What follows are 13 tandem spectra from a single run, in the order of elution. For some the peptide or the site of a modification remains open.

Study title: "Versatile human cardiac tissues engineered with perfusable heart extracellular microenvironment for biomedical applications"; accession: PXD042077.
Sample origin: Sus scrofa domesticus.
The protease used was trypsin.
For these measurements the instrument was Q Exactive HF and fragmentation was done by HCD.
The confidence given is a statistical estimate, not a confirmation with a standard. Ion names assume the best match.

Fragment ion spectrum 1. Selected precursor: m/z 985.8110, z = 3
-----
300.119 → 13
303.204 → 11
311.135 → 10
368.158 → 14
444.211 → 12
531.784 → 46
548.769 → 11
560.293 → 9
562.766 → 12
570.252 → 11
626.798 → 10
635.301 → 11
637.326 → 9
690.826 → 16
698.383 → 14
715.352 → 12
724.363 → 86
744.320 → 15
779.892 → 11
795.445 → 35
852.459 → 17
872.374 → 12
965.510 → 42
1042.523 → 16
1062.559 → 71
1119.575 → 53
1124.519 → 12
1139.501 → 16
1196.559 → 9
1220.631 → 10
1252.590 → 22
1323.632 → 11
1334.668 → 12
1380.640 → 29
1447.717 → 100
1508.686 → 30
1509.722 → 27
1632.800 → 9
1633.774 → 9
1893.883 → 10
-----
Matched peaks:
300.119 → internal-P[+15.9949]GE
303.204 → y3
444.211 → internal-EKGE
531.784 → y11^2
560.293 → y12^2
570.252 → b13^2
626.798 → b14^2
690.826 → b16^2
698.383 → y7
715.352 → y16-18^2
724.363 → y16^2
795.445 → y8
852.459 → y9
965.510 → y10
1062.559 → y11
1119.575 → y12
1139.501 → b13
1220.631 → y13
1252.590 → b14
1323.632 → b15
1334.668 → y15
1380.640 → b16
1447.717 → y16
1508.686 → b17
1632.800 → y18
1893.883 → b22
Match: GAP[+15.9949]GEKGEGGP[+15.9949]P[+15.9949]GIAGQP[+15.9949]GGTGPP[+15.9949]GPP[+15.9949]GPQGVK
Estimated probability: 0.30
Next best: other, 0.70

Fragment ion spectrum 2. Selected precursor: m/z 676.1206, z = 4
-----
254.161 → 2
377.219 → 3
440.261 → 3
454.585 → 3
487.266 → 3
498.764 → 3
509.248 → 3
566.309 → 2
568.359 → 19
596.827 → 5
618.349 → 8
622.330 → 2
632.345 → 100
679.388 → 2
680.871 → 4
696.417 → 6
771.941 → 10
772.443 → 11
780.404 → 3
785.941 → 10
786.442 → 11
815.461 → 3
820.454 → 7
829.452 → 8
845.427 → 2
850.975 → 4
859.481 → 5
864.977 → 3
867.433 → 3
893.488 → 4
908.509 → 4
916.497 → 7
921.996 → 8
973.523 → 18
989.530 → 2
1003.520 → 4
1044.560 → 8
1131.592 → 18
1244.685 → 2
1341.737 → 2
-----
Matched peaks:
254.161 → internal-RP
487.266 → y9^2
498.764 → b8^2
568.359 → y5
596.827 → b10^2
632.345 → b11^2
679.388 → y6-17
680.871 → b12^2
696.417 → y6
785.941 → b14^2
786.442 → b14^2 iso1
820.454 → b15-18^2
829.452 → b15^2
859.481 → y7
864.977 → b16^2
893.488 → b17^2
916.497 → y8
921.996 → b18^2
973.523 → y9
1003.520 → b19^2
1044.560 → y10
1131.592 → y11
1244.685 → y12
1341.737 → y13
Match: [+57.0215]-REEAPSLRPVAPPISAGGYQPRPAK
Estimated probability: 0.25
Next best: RE[+57.0215]EAPSLRPVAPPISAGGYQPRPAK, 0.05; REE[+57.0215]APSLRPVAPPISAGGYQPRPAK, 0.05; other, 0.65
These differ only in where the modification sits.

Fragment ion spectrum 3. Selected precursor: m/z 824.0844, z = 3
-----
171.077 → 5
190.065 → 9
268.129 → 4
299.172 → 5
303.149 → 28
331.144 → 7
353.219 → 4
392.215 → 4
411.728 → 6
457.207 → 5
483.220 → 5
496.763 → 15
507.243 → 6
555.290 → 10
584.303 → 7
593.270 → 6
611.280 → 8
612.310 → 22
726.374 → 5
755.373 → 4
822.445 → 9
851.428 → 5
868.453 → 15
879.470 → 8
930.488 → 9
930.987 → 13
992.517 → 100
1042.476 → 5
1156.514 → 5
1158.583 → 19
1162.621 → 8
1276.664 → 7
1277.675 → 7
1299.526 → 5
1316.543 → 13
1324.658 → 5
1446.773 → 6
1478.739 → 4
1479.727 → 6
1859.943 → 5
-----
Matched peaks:
171.077 → internal-P[+15.9949]G
268.129 → b3
299.172 → internal-P[+15.9949]GK
411.728 → y8^2
457.207 → internal-P[+15.9949]GSAGA
483.220 → b6
496.763 → y10^2
555.290 → y5
584.303 → internal-P[+15.9949]GKDGL
593.270 → b8-18
611.280 → b8
612.310 → y6
822.445 → y8
879.470 → y9
930.488 → y19^2
930.987 → y19^2 iso1
992.517 → y10
1158.583 → y25^2
1162.621 → y12
1276.664 → y13
1277.675 → y13 iso1
1446.773 → y15
Match: GPP[+15.9949]GSAGAP[+15.9949]GKDGLNGLP[+15.9949]GPIGP[+15.9949]P[+15.9949]GPR
Estimated probability: 0.20
Next best: GPP[+15.9949]GSAGAP[+15.9949]GKDGLNGLP[+15.9949]GPIGPP[+15.9949]GP[+15.9949]R, 0.20; other, 0.60
These differ only in where the modification sits.

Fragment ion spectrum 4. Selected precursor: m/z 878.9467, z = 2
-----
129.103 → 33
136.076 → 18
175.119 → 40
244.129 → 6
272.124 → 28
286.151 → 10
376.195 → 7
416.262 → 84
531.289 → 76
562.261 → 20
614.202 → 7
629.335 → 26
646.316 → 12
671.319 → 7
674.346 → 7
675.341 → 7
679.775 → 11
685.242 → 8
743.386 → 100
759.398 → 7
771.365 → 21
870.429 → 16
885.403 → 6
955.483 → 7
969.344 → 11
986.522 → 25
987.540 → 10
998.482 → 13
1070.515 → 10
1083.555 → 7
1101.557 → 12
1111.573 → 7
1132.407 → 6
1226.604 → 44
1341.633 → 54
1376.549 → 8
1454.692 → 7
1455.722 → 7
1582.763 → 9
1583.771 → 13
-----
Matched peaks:
129.103 → a1
175.119 → y1
244.129 → a2
272.124 → b2
286.151 → y2-17
416.262 → y3
531.289 → y4
629.335 → y10^2
646.316 → y5
671.319 → b11^2
743.386 → y12^2
759.398 → y6
771.365 → b6
870.429 → precursor-17^2
885.403 → b7
986.522 → y8
998.482 → b8
1083.555 → y9-18
1101.557 → y9
1111.573 → b9
1226.604 → b10
1341.633 → b11
1454.692 → b12
1582.763 → b13
1583.771 → y13-17
Match: [+57.0215]-VDVERDNLLDDLQR
Estimated probability: 0.60
Next best: other, 0.40

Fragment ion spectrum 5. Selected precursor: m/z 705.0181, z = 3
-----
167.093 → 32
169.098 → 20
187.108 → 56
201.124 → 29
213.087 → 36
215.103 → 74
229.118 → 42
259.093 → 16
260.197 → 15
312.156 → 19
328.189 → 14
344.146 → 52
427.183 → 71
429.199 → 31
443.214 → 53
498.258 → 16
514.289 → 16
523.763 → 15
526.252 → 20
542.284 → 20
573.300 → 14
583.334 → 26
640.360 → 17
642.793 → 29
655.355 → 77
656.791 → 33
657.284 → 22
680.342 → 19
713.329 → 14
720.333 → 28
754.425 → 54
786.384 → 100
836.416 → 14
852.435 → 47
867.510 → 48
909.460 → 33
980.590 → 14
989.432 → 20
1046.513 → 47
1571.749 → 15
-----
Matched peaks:
187.108 → a2
201.124 → internal-DI-28
213.087 → internal-PD
215.103 → b2
229.118 → internal-DI
260.197 → y2
312.156 → internal-DVP
328.189 → b3
344.146 → internal-DID
427.183 → internal-DVPD
429.199 → internal-DVDV
443.214 → b4
514.289 → a5
523.763 → y8^2
526.252 → internal-PDVDV
542.284 → b5
573.300 → y9^2
640.360 → y4
680.342 → y11^2
786.384 → y13^2
852.435 → y6
909.460 → y7
1046.513 → y8
1571.749 → y13
Match: VDIDVPDVDVHGPDWH[+57.0215]LK
Estimated probability: 0.65
Next best: VDIDVPDVDVH[+57.0215]GPDWHLK, 0.05; VDIDVPDVDVHGPD[+57.0215]WHLK, 0.05; other, 0.25
These differ only in where the modification sits.

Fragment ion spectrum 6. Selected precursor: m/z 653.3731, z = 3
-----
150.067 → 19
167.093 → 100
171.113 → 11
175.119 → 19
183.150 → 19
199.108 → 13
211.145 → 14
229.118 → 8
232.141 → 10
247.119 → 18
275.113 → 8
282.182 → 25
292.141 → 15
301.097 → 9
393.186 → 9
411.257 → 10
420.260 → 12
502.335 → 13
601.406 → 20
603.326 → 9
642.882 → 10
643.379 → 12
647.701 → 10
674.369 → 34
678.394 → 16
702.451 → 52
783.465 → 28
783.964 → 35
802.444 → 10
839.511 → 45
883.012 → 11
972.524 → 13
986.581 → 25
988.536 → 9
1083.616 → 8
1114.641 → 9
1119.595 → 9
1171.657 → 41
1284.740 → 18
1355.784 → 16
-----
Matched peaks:
167.093 → a1
171.113 → internal-LG
175.119 → y1
183.150 → internal-PL-28
199.108 → internal-PT
211.145 → internal-PL
282.182 → internal-PLA
292.141 → b2
393.186 → b3
411.257 → y7-18^2
420.260 → y7^2
502.335 → y4
601.406 → y5
603.326 → b5
642.882 → y11^2
643.379 → y11^2 iso1
647.701 → precursor-17^3
674.369 → b6
678.394 → y12^2
702.451 → y6
783.465 → y14^2
783.964 → y14^2 iso1
839.511 → y7
972.524 → b9
986.581 → y8
1114.641 → y9
1119.595 → b10
1171.657 → y10
1284.740 → y11
1355.784 → y12
Match: H[+57.0215]PTPLALGQFHTVTLLR
Estimated probability: 0.50
Next best: [+57.0215]-HPTPLALGQFHTVTLLR, 0.20; other, 0.30
These differ only in where the modification sits.

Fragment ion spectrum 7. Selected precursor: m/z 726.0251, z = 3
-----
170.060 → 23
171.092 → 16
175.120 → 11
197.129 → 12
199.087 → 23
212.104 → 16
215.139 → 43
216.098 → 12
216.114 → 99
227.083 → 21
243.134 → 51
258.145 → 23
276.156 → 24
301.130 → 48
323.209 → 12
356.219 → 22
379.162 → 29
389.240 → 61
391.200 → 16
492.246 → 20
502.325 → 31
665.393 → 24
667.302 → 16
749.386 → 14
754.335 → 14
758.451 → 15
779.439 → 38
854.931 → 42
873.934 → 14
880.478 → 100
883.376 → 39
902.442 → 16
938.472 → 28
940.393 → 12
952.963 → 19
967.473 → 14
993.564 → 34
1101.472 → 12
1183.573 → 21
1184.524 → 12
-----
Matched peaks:
197.129 → internal-IT-18
215.139 → internal-IT
216.098 → internal-TN
216.114 → a1
243.134 → internal-EI
258.145 → y2-18
276.156 → y2
301.130 → b2
323.209 → internal-PPK
356.219 → internal-ILE
379.162 → internal-TNY
389.240 → y3
391.200 → internal-NYI
492.246 → internal-ITNY
502.325 → y4
665.393 → y5
779.439 → y6
880.478 → y7
938.472 → y17^2
993.564 → y8
Match: [+57.0215]-WGPPKDDGGSEITNYILEK
Estimated probability: 0.35
Next best: other, 0.65

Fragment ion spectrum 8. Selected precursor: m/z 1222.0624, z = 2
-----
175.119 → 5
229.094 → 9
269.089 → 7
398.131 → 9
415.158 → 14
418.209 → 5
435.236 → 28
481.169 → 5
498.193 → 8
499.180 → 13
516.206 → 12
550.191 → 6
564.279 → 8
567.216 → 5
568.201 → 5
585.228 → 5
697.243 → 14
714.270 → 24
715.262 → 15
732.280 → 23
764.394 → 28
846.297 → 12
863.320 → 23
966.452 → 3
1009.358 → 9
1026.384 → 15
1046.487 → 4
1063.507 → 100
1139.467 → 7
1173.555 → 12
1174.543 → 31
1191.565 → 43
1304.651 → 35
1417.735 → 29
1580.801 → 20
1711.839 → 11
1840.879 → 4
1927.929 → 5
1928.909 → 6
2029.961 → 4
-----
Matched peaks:
175.119 → y1
229.094 → b2
269.089 → b3-17
398.131 → b4-17
415.158 → b4
418.209 → y3-17
435.236 → y3
498.193 → b5-18
499.180 → b5-17
516.206 → b5
564.279 → y4
585.228 → b6-18
714.270 → b7-18
732.280 → b7
764.394 → y6
846.297 → b8-17
863.320 → b8
966.452 → y8
1009.358 → b9-17
1026.384 → b9
1046.487 → y9-17
1063.507 → y9
1139.467 → b10
1173.555 → y10-18
1174.543 → y10-17
1191.565 → y10
1304.651 → y11
1417.735 → y12
1580.801 → y13
1711.839 → y14
1840.879 → y15
1927.929 → y16
Match: [+57.0215]-NGGETSEMYLIQPSDSIEPYR
Estimated probability: 0.55
Next best: other, 0.45

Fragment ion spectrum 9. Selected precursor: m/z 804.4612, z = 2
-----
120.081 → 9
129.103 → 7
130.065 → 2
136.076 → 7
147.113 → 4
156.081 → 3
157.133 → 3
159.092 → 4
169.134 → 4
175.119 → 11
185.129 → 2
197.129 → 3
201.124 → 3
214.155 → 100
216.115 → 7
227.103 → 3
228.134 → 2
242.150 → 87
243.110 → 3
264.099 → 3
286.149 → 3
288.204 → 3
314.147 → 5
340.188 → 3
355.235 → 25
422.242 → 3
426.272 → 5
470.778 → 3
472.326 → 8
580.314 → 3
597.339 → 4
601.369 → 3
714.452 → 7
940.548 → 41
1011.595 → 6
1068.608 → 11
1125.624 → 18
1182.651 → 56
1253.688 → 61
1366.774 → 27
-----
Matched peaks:
157.133 → internal-IA-28
175.119 → y1
185.129 → internal-IA
214.155 → a2
227.103 → internal-PE
242.150 → b2
243.110 → internal-AGGG
288.204 → y2
340.188 → internal-PEI
355.235 → b3
426.272 → b4
470.778 → y8^2
472.326 → y4
597.339 → b7
601.369 → y5
714.452 → y6
940.548 → y8
1068.608 → y10
1125.624 → y11
1182.651 → y12
1253.688 → y13
1366.774 → y14
Match: [+57.0215]-ALIAGGGAPEIELALR
Estimated probability: 0.70
Next best: other, 0.30

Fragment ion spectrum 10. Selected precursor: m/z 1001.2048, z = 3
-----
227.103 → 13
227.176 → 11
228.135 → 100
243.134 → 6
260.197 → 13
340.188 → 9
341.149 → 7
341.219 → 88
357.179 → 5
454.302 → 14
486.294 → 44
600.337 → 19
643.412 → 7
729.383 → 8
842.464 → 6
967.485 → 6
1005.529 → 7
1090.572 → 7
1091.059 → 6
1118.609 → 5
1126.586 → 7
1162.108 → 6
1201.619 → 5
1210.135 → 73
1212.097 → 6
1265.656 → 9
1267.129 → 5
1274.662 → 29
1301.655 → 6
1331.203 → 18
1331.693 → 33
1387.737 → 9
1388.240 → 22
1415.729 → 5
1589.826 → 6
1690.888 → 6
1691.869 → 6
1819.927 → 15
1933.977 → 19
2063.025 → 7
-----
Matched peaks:
227.103 → internal-EP
227.176 → internal-LL
228.135 → b2
243.134 → internal-IE
260.197 → y2
340.188 → internal-IEP
341.149 → internal-ENP
341.219 → b3
357.179 → internal-LEN
454.302 → b4
486.294 → y4
600.337 → y5
729.383 → y6
842.464 → y7
1005.529 → y8
1090.572 → y18^2
1118.609 → y9
1210.135 → y21^2
1265.656 → y22-18^2
1274.662 → y22^2
1331.203 → y23^2
1387.737 → y24^2
1388.240 → y24^2 iso1
1589.826 → y13
Match: [+57.0215]-GLLIEPAANSYLLAERDIYLENPEIK
Estimated probability: 0.70
Next best: other, 0.30

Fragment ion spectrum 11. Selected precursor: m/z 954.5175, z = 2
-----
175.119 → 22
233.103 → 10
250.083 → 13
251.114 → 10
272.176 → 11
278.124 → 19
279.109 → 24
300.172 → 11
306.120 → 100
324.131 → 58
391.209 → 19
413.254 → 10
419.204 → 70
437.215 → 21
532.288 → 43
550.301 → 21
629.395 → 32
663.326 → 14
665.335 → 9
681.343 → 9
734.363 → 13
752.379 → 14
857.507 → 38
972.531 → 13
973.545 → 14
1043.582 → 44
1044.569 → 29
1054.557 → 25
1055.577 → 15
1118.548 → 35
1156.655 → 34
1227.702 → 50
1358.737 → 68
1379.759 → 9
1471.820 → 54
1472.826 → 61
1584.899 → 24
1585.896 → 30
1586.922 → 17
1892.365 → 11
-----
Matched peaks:
175.119 → y1
306.120 → b2-18
324.131 → b2
419.204 → b3-18
437.215 → b3
532.288 → b4-18
550.301 → b4
629.395 → y5
663.326 → b5-18
681.343 → b5
734.363 → b6-18
752.379 → b6
857.507 → y7
972.531 → y8
1043.582 → y9
1156.655 → y10
1227.702 → y11
1358.737 → y12
1471.820 → y13
1472.826 → y13 iso1
1584.899 → y14
1585.896 → y14 iso1
Match: [+57.0215]-EHLLMALADLDELLVR
Estimated probability: 0.35
Next best: EH[+57.0215]LLMALADLDELLVR, 0.35; other, 0.30
These differ only in where the modification sits.

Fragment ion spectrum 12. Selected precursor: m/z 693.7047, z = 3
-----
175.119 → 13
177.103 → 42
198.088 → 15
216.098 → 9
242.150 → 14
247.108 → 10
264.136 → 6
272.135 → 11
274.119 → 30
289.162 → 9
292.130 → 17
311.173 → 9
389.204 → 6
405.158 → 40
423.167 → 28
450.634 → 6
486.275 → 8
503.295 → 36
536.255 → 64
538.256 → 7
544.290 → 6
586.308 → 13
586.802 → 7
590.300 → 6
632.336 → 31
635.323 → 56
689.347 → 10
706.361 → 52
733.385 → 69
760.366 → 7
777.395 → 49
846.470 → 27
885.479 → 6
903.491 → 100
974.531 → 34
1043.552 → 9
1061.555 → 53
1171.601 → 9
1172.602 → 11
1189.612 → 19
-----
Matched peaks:
175.119 → y1
177.103 → a1
198.088 → internal-QS-18
216.098 → internal-QS
242.150 → internal-IQ
264.136 → a2
272.135 → y2-17
274.119 → b2-18
289.162 → y2
292.130 → b2
405.158 → b3-18
423.167 → b3
503.295 → y4
536.255 → b4
586.308 → y11-18^2
586.802 → y11-17^2
632.336 → y5
635.323 → b5
706.361 → b6
733.385 → y6
777.395 → b7
846.470 → y7
885.479 → y8-18
903.491 → y8
974.531 → y9
1043.552 → y10-18
1061.555 → y10
1171.601 → y11-18
1172.602 → y11-17
1189.612 → y11
Match: [+57.0215]-FSMLVAAIQSAGLTETLNR
Estimated probability: 0.75
Next best: other, 0.25

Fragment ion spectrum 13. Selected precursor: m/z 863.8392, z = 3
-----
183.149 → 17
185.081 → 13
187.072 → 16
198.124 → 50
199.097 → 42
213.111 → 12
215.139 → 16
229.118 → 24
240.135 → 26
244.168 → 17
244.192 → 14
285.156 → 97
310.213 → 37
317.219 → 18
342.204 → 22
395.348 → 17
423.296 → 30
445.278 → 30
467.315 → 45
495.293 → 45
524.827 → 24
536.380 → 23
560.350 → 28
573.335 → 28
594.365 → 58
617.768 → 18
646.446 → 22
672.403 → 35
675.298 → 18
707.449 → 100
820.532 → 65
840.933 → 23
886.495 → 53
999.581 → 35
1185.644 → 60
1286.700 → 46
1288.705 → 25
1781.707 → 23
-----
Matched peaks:
187.072 → internal-DA
215.139 → internal-LT
229.118 → internal-LD
285.156 → b2
310.213 → internal-PLV
317.219 → y3
342.204 → internal-LLD
423.296 → internal-PLVL
445.278 → y4
495.293 → b4
536.380 → internal-PLVLL
573.335 → y5
594.365 → b5
672.403 → y6
707.449 → b6
820.532 → b7
886.495 → y8
999.581 → y9
1185.644 → y11
1286.700 → y12
Match: [+57.0215]-LNPLVLLLDAALTGELDVVQQAVK
Estimated probability: 0.70
Next best: other, 0.30